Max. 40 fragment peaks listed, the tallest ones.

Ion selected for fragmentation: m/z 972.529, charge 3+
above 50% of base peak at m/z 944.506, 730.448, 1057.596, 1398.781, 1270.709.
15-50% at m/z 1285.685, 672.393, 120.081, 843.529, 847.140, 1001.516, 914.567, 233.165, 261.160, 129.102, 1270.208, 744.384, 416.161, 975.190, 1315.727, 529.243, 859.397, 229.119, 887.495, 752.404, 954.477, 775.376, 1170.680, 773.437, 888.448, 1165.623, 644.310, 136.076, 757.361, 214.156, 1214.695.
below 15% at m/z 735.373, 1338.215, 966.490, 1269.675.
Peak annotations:
* 730.448 = y_7
* 120.081 = immonium F
* 843.529 = y_8
* 1001.516 = b_19(2+)
* 914.567 = y_9
* 129.102 = y_1-18
* 744.384 = b_14(2+)
* 1315.727 = y_13
* 644.310 = b_6
* 214.156 = a_2
* 1214.695 = y_12
* 735.373 = b_14-18(2+)
* 1269.675 = b_12
Shortlist:
  QIAAMETKPDAIFAITDNAAIGAIQTLK (0.90)
Mods: none
Matched intensity: 30%
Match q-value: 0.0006
Taxon: Cellulophaga lytica

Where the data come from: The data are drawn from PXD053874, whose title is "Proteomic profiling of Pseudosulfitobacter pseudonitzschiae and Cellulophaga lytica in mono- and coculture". The study's record names Cellulophaga lytica and Pseudosulfitobacter pseudonitzschiae. For digestion, trypsin was used. The mass spectrometer used was Orbitrap Exploris 480, with HCD as the fragmentation method.